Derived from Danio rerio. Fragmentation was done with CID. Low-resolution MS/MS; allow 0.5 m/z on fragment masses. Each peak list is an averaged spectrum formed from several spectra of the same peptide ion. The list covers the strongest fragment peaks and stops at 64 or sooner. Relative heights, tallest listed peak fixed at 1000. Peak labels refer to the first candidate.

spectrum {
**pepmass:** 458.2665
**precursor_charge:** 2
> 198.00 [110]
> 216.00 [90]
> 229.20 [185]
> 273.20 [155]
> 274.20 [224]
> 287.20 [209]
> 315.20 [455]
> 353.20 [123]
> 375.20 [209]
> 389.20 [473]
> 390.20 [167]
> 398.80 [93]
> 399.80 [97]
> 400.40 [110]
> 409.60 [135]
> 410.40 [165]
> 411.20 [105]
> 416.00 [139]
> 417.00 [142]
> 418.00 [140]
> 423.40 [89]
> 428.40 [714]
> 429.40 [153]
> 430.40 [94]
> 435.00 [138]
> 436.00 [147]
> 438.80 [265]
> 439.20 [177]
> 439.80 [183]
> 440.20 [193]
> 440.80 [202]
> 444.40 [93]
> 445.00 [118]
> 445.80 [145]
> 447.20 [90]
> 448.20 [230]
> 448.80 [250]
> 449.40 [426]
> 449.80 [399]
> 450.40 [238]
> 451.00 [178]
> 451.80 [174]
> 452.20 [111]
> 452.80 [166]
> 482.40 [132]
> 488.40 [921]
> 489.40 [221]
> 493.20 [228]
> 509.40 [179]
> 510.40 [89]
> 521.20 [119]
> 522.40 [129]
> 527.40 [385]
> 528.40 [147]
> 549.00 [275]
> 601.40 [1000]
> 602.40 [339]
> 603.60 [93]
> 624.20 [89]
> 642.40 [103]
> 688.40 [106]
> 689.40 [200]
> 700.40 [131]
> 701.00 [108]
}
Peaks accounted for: {"274.20": "y2 +VR", "389.20": "y3 +D", "488.40": "y4 +V", "601.40": "y5 +L", "700.40": "y6 +V", "315.20": "b4", "428.40": "b5 +L", "527.40": "b6 +V", "642.40": "b7 +D", "449.40": "p-H2O(2+)", "390.20": "y3 iso1", "429.40": "b5 iso1", "489.40": "y4 iso1", "528.40": "b6 iso1", "602.40": "y5 iso1"}
Suggested sequence: GSAVLVDVR
Confidence: almost certain
Modifications: none
Elemental formula: C39H70N12O13
Calculated mass: 914.5185 Da
Explained intensity: 43%
Residues whose order the peaks leave open: G1-A3, V8-R9